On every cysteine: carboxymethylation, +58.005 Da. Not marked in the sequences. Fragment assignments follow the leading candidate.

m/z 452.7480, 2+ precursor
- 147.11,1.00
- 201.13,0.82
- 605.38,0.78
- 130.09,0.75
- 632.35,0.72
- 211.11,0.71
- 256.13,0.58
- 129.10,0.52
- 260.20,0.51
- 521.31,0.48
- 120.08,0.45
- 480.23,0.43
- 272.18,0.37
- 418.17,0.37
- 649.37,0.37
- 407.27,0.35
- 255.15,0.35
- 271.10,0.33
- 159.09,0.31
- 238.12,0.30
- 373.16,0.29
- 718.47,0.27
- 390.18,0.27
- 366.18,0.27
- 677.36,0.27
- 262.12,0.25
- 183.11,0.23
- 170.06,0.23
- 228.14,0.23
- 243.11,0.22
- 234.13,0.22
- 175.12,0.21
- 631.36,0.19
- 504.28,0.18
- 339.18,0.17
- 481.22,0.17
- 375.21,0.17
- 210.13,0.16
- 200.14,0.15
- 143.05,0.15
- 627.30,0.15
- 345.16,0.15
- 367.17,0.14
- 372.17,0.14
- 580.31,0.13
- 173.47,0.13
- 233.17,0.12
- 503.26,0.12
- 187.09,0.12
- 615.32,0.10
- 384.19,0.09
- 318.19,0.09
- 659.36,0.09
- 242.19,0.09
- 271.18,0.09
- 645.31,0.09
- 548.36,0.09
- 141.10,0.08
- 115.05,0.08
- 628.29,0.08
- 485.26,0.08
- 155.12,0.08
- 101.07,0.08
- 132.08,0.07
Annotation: 147.11 -> y1, 130.09 -> y1-NH3, 632.35 -> y5-NH3, 256.13 -> b2, 129.10 -> y1-H2O, 260.20 -> y2, 521.31 -> y4, 120.08 -> immonium F, 480.23 -> b4-H2O, 649.37 -> y5, 407.27 -> y3, 238.12 -> b2-H2O, 390.18 -> int QNF, 366.18 -> b3-H2O, 262.12 -> int NF, 228.14 -> a2, 243.11 -> int QN, 234.13 -> int NF-CO, 504.28 -> y4-NH3, 375.21 -> int NFL, 143.05 -> b1, 627.30 -> b5-H2O, 367.17 -> b3-NH3, 384.19 -> b3, 242.19 -> y2-H2O, 645.31 -> b5, 115.05 -> a1, 101.07 -> immonium Q
Peptide call: (+27.99)-NLQNFLK - probable
Mods: formylation on the N-terminus
Monoisotopic mass: 903.4814 Da
Share of listed intensity explained: 53%
Bonds covered: 6 of 6
Measured neutral mass: 903.481 Da

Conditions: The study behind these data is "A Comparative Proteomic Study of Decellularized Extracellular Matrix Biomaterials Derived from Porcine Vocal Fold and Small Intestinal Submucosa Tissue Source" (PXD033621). Sample species: Sus scrofa. Protease: trypsin. MS instrument: Orbitrap Fusion.